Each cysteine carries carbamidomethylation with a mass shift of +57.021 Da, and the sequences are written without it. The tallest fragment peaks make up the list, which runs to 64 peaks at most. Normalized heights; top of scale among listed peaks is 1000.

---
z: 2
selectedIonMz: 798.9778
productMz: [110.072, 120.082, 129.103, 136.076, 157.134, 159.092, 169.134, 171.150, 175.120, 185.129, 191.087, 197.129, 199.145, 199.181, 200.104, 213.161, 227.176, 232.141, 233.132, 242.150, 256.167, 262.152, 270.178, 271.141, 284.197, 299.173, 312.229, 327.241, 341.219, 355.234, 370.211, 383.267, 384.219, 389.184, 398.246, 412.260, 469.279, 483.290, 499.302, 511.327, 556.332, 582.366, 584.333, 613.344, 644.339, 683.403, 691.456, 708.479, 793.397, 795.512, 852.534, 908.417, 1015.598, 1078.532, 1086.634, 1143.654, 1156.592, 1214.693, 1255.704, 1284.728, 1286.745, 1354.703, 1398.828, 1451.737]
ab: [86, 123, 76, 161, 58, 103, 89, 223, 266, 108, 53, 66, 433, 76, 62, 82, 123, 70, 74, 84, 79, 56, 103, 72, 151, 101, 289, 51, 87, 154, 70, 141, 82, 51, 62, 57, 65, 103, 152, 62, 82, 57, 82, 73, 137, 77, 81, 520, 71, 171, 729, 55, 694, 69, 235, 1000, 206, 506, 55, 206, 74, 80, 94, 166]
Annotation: 175.120 -> y1 +R; 708.479 -> y6; 795.512 -> y7 +S; 852.534 -> y8 +G; 1015.598 -> y9 +Y; 1086.634 -> y10 +A; 1143.654 -> y11 +G; 1214.693 -> y12 +A; 1398.828 -> y14 +LA; 199.145 -> b2 +VV; 312.229 -> b3 +L; 383.267 -> b4 +A; 511.327 -> b6 +AG; 582.366 -> b7 +A; 691.456 -> y6-NH3; 499.302 -> y9-H2O^2+; 171.150 -> a2; 157.134 -> int(LA-CO); 185.129 -> int(LA); 199.181 -> int(IL-CO); 200.104 -> int(AAG); 213.161 -> int(VL); 227.176 -> int(IL); 256.167 -> int(LAA); 271.141 -> int(AAGA); 284.197 -> int(VLA); 355.234 -> int(VLAA); 136.076 -> immonium Y
Shortlist:
1) VVLAAGAYGSPPILLR - confident
Monoisotopic mass: 1595.9399 Da
Backbone bonds with an ion: 10 of 15
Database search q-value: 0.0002
Source protein: Oxygen-dependent choline dehydrogenase (betA1, A0ABY3ZAA5)
Position in protein: 259-274

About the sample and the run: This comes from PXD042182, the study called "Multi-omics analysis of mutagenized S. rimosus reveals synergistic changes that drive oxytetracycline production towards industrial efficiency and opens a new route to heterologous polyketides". Taxon: Streptomyces rimosus subsp. rimosus. Conditions of this sample: material: cells. The digesting enzyme was trypsin. MS instrument: Q Exactive HF. Charge deconvolution was applied to those fragments whose charge was readable.